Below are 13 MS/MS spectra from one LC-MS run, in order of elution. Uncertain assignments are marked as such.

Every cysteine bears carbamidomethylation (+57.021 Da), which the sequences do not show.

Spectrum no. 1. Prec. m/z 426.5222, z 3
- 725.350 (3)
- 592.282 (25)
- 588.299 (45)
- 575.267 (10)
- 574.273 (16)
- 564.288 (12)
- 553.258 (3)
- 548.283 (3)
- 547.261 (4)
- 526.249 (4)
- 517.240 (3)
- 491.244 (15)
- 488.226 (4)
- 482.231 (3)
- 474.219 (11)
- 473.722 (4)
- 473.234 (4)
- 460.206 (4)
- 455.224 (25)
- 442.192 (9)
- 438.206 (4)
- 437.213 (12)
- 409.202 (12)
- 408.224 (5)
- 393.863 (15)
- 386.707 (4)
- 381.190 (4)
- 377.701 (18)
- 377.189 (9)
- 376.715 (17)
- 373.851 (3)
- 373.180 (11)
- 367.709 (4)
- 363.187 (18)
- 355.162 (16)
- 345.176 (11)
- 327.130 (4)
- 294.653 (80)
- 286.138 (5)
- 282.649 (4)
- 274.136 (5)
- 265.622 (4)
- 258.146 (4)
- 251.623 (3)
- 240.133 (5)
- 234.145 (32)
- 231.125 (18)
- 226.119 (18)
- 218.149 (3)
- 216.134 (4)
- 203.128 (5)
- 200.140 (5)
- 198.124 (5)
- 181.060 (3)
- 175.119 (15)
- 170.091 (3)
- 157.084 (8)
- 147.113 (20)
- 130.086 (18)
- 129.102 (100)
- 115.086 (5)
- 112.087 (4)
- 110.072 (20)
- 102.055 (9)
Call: S(ph)QEKHPQESK, 0.99
Peak annotations: 102.055 immonium E, 110.072 immonium H, 129.102 y(1)-H2O, 130.086 y(1)-NH3, 147.113 y(1), 198.124 int PQ-CO, 216.134 y(2)-H2O, 226.119 int PQ, 234.145 y(2), 240.133 int EK-H2O, 258.146 int EK, 286.138 y(5)-NH3++, 294.653 y(5)++, 327.130 b(3)-H3PO4, 345.176 y(3)-H2O, 355.162 int PQE, 363.187 y(3), 393.863 precursor-H3PO4+++, 409.202 b(7)-H3PO4++, 442.192 int PQES, 455.224 b(4)-H3PO4, 473.234 y(4)-H2O, 473.722 b(8)-H3PO4++, 474.219 y(4)-NH3, 491.244 y(4), 517.240 b(9)-H3PO4++, 588.299 y(5), 592.282 b(5)-H3PO4, 725.350 y(6)

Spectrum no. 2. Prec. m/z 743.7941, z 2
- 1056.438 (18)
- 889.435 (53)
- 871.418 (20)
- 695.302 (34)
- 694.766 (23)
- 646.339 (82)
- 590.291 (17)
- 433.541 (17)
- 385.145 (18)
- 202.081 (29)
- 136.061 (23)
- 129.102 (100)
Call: NSNS(ph)DGGEGGEGAKK, 0.80 or NS(ph)NSDGGEGGEGAKK, 0.10
Peak annotations (best match): 129.102 y(1)-H2O, 202.081 b(2), 385.145 b(4)-H3PO4, 646.339 y(7), 871.418 y(10)-H2O, 889.435 y(10)

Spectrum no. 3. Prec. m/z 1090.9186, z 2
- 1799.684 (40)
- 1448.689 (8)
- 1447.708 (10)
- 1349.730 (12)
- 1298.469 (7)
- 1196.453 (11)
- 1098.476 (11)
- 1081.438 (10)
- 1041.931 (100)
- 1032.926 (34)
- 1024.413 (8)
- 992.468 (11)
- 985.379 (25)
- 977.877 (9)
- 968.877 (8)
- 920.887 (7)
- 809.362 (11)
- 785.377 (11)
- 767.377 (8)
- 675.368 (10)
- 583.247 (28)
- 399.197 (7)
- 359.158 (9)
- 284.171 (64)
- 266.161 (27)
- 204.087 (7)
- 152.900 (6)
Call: KDDSHSAEDS(ph)EDEKEDHK, 0.90
Peak annotations: 266.161 y(2)-H2O, 284.171 y(2), 359.158 b(3), 399.197 y(3), 583.247 b(5), 767.377 y(6)-H2O, 785.377 y(6), 968.877 b(17)-H3PO4++, 977.877 y(17)-H3PO4++, 985.379 b(9), 1041.931 precursor-H3PO4++, 1098.476 y(9)-H3PO4, 1196.453 y(9), 1298.469 b(12)-H3PO4, 1799.684 b(16)-H3PO4

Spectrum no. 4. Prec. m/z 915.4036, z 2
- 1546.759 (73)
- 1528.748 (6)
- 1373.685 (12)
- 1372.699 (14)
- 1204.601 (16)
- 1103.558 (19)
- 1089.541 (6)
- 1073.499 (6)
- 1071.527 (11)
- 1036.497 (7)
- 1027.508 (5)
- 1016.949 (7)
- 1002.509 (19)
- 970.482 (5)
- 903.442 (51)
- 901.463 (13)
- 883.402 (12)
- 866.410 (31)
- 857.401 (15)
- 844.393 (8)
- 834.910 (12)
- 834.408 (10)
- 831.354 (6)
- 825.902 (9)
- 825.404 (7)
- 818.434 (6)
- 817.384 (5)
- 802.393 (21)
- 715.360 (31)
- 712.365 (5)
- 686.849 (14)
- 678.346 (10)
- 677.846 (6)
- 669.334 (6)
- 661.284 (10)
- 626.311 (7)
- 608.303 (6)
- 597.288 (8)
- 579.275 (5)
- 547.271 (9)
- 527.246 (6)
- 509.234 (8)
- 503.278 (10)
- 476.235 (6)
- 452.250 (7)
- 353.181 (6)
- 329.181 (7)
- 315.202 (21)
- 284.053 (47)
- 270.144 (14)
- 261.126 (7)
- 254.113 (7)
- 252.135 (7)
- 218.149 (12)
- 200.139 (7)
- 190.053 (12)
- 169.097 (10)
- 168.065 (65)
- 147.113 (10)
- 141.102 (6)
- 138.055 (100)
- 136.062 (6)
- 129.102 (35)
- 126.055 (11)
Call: (ac)-M(ox)EDKVTS(ph)PEKAEEAK, 0.80 or (ac)-M(ox)EDKVT(ph)SPEKAEEAK, 0.10
Peak annotations (best match): 129.102 y(1)-H2O, 147.113 y(1), 190.053 b(1), 200.139 y(2)-H2O, 218.149 y(2), 329.181 y(3)-H2O, 476.235 y(4), 547.271 y(5), 597.288 b(5)-CH4SO, 661.284 b(5), 831.354 b(7)-H3PO4, 866.410 precursor-H3PO4++, 883.402 precursor-CH4SO++, 901.463 y(8), 970.482 y(9)-H3PO4, 1071.527 y(10)-H3PO4

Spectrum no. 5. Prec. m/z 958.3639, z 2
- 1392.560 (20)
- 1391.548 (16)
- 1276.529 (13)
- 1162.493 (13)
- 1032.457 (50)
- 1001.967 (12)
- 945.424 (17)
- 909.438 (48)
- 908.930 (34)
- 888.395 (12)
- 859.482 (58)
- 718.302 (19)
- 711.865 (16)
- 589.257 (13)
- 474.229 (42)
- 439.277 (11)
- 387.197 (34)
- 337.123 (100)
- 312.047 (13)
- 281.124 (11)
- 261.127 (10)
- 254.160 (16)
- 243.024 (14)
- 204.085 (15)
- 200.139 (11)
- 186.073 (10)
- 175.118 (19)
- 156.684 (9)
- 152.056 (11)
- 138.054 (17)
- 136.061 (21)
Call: GATS(ph)QDDESGGIEDSPDR, 0.65 or GAT(ph)SQDDESGGIEDSPDR, 0.35
Peak annotations (best match): 175.118 y(1), 387.197 y(3), 474.229 y(4), 589.257 y(5), 718.302 y(6), 888.395 y(8), 945.424 y(9), 1032.457 y(10), 1276.529 y(12), 1391.548 y(13), 1392.560 y(13) iso1

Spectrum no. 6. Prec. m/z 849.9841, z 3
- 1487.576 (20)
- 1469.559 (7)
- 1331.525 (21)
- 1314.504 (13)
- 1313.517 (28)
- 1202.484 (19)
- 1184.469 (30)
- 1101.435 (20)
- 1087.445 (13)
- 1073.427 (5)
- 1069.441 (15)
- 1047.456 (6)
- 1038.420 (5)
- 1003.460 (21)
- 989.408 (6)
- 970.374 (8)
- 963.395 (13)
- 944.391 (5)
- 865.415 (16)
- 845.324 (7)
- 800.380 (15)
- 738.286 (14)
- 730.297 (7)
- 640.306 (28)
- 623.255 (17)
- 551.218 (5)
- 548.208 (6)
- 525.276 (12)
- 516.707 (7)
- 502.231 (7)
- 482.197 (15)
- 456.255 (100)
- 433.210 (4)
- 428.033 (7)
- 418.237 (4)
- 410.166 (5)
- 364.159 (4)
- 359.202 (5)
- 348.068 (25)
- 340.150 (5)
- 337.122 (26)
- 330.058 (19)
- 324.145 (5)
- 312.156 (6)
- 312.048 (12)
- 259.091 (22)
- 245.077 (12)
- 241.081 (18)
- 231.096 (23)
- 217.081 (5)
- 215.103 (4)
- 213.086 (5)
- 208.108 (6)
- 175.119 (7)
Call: EEVDEDRDVDESS(ph)PQDS(ph)PPSR, 0.95
Peak annotations: 175.119 y(1), 215.103 int VD, 217.081 int ES, 231.096 a(2), 241.081 b(2)-H2O, 245.077 int DE, 259.091 b(2), 340.150 b(3)-H2O, 359.202 y(3), 433.210 y(8)-H3PO4++, 456.255 y(4), 482.197 y(8)++, 516.707 y(9)-H3PO4++, 525.276 y(5)-H3PO4, 623.255 y(5), 640.306 y(6)-H3PO4, 738.286 y(6), 865.415 y(8)-H3PO4, 963.395 y(8), 970.374 b(8)-H2O, 989.408 y(17)-H3PO4++, 1069.441 b(9)-H2O, 1087.445 b(9), 1184.469 b(10)-H2O, 1202.484 b(10), 1313.517 b(11)-H2O, 1314.504 b(11)-NH3, 1331.525 b(11), 1487.576 b(13)-H3PO4

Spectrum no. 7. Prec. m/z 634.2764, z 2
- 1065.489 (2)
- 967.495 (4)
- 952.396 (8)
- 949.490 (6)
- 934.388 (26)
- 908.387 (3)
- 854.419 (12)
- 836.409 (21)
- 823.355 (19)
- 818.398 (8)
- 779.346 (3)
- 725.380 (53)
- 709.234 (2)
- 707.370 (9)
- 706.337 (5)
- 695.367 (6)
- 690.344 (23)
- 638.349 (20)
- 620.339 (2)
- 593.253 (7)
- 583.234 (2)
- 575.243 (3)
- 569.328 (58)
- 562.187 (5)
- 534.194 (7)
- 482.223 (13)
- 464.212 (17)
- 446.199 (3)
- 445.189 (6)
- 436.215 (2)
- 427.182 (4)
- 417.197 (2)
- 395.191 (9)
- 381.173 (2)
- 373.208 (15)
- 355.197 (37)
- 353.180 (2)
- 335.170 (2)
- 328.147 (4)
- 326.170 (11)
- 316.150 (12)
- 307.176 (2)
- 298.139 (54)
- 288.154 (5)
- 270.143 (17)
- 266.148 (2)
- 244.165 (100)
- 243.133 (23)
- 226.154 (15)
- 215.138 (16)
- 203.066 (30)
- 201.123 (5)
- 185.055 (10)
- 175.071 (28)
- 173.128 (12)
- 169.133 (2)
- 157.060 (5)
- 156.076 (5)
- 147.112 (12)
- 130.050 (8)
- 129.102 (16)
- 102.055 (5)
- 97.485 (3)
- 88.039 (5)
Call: DSLESS(ph)PVEPK, 0.95
Peak annotations: 88.039 a(1), 102.055 immonium E, 129.102 y(1)-H2O, 147.112 y(1), 173.128 int SL-CO, 175.071 a(2), 185.055 b(2)-H2O, 201.123 int SL, 203.066 b(2), 215.138 int LE-CO, 226.154 y(2)-H2O, 243.133 int LE, 244.165 y(2), 288.154 a(3), 298.139 b(3)-H2O, 316.150 b(3), 326.170 int PVE, 355.197 y(3)-H2O, 373.208 y(3), 417.197 a(4), 427.182 b(4)-H2O, 445.189 b(4), 569.328 y(5), 638.349 y(6)-H3PO4, 725.380 y(7)-H3PO4, 823.355 y(7), 854.419 y(8)-H3PO4, 934.388 y(8)-H2O, 952.396 y(8), 967.495 y(9)-H3PO4, 1065.489 y(9)

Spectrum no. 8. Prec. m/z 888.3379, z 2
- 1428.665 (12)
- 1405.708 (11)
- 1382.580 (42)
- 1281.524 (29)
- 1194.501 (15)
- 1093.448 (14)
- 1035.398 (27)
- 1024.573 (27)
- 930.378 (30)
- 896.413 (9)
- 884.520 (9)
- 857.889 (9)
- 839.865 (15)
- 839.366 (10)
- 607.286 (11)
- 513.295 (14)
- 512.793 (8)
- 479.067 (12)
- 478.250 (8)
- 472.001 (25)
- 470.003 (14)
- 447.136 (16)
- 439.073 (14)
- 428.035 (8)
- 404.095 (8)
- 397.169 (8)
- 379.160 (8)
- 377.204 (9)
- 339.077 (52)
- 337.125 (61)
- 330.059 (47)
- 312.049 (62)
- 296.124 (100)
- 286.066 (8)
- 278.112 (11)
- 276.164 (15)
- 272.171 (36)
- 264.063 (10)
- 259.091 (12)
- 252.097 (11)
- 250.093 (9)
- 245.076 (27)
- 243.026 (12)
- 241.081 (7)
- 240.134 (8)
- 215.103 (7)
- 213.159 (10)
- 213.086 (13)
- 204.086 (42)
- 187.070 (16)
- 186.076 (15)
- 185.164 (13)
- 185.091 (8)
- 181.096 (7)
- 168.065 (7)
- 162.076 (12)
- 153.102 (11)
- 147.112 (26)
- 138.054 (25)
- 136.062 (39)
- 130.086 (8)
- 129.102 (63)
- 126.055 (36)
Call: T(ph)PDTSTYCYETTEK, 0.99
Peak annotations: 129.102 y(1)-H2O, 130.086 y(1)-NH3, 147.112 y(1), 181.096 b(2)-H3PO4, 296.124 b(3)-H3PO4, 377.204 y(3), 397.169 b(4)-H3PO4, 478.250 y(4), 607.286 y(5), 839.366 precursor-H3PO4++, 839.865 precursor-H3PO4++ iso1, 930.378 y(7), 1093.448 y(8), 1194.501 y(9), 1281.524 y(10), 1382.580 y(11)

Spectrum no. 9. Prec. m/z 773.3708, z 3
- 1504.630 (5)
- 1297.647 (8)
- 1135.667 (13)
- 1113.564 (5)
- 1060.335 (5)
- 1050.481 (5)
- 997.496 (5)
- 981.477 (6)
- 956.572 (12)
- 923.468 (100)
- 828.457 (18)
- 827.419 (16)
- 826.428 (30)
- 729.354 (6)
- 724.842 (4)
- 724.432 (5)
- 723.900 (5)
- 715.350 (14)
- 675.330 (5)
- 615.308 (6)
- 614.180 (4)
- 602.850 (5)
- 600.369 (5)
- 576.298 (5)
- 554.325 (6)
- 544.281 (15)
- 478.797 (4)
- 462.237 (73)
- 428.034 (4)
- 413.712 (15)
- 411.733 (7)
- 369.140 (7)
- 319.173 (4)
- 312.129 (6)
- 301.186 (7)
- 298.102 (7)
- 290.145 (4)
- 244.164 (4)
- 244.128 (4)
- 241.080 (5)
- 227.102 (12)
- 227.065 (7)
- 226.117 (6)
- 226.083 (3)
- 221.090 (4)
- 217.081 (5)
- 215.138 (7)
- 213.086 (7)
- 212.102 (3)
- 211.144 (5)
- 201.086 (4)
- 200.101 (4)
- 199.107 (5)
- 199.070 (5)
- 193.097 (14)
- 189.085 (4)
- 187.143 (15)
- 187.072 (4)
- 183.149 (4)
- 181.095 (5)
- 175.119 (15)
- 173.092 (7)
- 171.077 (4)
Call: TLDKVSLEET(ph)AQPPNAPQGSR, 0.50 or TLDKVS(ph)LEETAQPPNAPQGSR, 0.35 or other, 0.15
Peak annotations (best match): 175.119 y(1), 187.143 a(2), 200.101 int AQ, 212.102 int PN, 215.138 b(2), 226.117 int QP, 244.128 int DK, 319.173 y(3), 413.712 y(8)++, 462.237 y(9)++, 544.281 y(5), 729.354 y(7), 826.428 y(8), 923.468 y(9), 1297.647 b(12)-H3PO4

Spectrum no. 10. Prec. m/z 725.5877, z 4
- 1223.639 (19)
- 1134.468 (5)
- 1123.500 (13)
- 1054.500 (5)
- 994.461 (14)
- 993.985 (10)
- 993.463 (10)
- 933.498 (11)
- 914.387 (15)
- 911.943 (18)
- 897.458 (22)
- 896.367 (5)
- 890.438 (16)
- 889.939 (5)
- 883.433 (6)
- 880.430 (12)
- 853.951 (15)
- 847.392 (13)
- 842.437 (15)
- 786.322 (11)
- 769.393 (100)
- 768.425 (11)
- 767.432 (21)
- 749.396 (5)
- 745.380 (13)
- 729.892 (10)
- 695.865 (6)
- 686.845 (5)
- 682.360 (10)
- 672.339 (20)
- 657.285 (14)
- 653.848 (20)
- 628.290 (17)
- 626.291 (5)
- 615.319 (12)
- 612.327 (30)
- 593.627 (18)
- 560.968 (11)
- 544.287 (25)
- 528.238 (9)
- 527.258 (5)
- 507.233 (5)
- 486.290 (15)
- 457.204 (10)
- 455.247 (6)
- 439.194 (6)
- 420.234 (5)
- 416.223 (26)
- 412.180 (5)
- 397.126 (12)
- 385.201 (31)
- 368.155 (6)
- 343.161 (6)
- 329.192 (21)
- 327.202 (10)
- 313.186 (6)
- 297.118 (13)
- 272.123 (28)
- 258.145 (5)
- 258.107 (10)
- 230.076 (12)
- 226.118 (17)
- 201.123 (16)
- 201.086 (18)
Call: AAEAGGAEEQYGFLTT(ph)PTKQPGAQSPGR, 0.95
Peak annotations: 201.086 int AE, 226.118 int QP, 258.107 int EQ, 272.123 b(3), 327.202 int PTK, 329.192 y(3), 343.161 b(4), 385.201 y(8)++, 416.223 y(4), 439.194 b(6)-H2O, 457.204 b(6), 527.258 y(5)-NH3, 528.238 b(7), 544.287 y(5), 612.327 y(12)++, 615.319 y(6), 653.848 y(13)-H3PO4++, 657.285 b(8), 672.339 y(7), 769.393 y(8), 786.322 b(9), 880.430 y(9)-NH3, 883.433 y(16)++, 896.367 b(10)-H2O, 897.458 y(9), 911.943 y(17)++, 914.387 b(10), 993.463 y(18)++, 1134.468 b(12), 1223.639 y(12)

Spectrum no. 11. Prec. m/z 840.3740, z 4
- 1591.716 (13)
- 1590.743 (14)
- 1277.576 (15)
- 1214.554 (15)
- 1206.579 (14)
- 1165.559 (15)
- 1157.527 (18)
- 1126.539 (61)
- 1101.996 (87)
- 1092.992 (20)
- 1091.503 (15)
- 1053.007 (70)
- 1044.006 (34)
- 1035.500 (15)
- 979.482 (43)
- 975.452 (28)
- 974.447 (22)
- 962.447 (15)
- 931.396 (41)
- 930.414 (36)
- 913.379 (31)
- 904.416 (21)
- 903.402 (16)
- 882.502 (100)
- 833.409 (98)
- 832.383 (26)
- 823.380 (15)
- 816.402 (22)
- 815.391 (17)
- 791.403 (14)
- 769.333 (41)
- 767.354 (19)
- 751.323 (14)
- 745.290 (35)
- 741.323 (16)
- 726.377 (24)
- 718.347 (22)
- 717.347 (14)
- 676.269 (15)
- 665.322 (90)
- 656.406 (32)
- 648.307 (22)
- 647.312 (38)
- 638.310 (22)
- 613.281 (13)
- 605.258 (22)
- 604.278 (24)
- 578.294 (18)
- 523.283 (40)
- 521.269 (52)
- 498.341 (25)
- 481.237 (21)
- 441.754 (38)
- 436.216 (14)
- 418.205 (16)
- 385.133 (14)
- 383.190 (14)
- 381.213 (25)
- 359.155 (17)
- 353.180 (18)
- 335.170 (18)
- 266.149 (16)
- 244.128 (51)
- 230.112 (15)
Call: TQT(ph)PPASPAPQPTEERLPSS(ph)PVYEDAASFK, 0.60 or TQT(ph)PPASPAPQPTEERLPS(ph)SPVYEDAASFK, 0.15 or other, 0.25
Peak annotations (best match): 230.112 b(2), 266.149 int PPA, 353.180 int PPAS, 381.213 y(3), 521.269 int PPASPA, 523.283 y(5), 578.294 b(6)-H3PO4, 638.310 y(6), 665.322 b(7)-H3PO4, 676.269 b(6), 726.377 int PTEERL, 745.290 b(7)-H2O, 767.354 y(7), 833.409 b(9)-H3PO4, 913.379 b(9)-H2O, 930.414 y(8), 931.396 b(9), 1053.007 y(19)-H3PO4++, 1092.992 y(19)-H2O++, 1101.996 y(19)++, 1126.539 y(10), 1157.527 y(20)-NH3++, 1165.559 y(21)-H3PO4++, 1214.554 y(21)++

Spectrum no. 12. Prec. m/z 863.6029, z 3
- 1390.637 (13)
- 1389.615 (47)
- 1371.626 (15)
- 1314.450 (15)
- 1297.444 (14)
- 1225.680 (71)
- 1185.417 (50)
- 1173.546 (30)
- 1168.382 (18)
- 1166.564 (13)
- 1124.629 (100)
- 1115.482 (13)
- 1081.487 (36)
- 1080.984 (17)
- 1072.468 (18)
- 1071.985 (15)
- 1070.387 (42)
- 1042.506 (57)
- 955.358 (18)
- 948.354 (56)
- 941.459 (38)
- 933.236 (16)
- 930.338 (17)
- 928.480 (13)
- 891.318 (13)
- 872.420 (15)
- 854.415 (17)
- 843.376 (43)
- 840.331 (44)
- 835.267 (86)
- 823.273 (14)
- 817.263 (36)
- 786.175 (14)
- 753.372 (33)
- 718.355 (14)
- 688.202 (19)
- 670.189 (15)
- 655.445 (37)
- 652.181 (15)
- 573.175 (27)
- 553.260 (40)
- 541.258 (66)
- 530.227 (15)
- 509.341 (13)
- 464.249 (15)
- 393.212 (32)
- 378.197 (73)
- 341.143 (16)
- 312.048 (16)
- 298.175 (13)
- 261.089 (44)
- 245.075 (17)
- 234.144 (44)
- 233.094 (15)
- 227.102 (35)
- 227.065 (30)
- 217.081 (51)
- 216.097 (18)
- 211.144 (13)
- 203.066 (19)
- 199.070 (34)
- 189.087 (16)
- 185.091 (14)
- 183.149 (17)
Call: DSGS(ph)DEDFLMEDDDDS(ph)DYGSSK, 0.85 or DS(ph)GSDEDFLMEDDDDS(ph)DYGSSK, 0.10
Peak annotations (best match): 203.066 b(2), 234.144 y(2), 378.197 y(4), 541.258 y(5), 573.175 b(6)-H3PO4, 688.202 b(7)-H3PO4, 786.175 b(7), 823.273 y(7), 835.267 b(8)-H3PO4, 840.331 y(8)-H3PO4, 933.236 b(8), 948.354 b(9)-H3PO4, 955.358 y(9)-H3PO4, 1070.387 y(10)-H3PO4, 1168.382 y(10), 1185.417 y(11)-H3PO4, 1314.450 y(12)-H3PO4

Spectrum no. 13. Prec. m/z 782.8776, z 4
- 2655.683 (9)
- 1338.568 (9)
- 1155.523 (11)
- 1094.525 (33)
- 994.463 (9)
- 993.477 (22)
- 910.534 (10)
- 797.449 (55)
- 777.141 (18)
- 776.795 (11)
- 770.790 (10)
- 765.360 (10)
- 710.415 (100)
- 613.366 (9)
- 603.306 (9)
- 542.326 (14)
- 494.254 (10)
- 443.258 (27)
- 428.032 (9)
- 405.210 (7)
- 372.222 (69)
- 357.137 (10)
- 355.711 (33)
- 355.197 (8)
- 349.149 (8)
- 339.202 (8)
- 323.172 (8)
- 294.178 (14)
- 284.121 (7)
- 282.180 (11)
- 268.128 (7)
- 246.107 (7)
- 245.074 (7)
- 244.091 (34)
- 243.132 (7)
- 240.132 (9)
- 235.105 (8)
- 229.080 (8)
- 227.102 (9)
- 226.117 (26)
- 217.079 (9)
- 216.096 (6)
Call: NSFSFSDEKLNS(ph)PTDSTPALLSPAVAPQK, 0.45 or NSFSFSDEKLNSPTDST(ph)PALLSPAVAPQK, 0.25 or NSFSFSDEKLNSPTDS(ph)TPALLSPAVAPQK, 0.10 or other, 0.20
Peak annotations (best match): 217.079 int TD, 226.117 int PQ, 235.105 int SF, 245.074 int DE, 282.180 int PAL, 339.202 int PAVA, 349.149 b(3), 355.197 y(3)-NH3, 355.711 y(7)++, 372.222 y(3), 443.258 y(4), 542.326 y(5), 613.366 y(6), 710.415 y(7), 797.449 y(8), 910.534 y(9), 1155.523 b(10)

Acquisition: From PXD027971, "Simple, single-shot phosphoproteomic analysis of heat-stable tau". Species in the dataset: Macaca mulatta and Rattus norvegicus. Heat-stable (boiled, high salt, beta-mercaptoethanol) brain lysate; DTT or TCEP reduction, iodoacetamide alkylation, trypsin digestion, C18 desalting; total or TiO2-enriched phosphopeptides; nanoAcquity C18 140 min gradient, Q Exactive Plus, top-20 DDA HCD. The sample: material: dorsolateral prefrontal cortex; time: 7 years of age; age group: young; extract: heat-stable fraction, TiO2 phosphopeptide enrichment. Protease used: trypsin.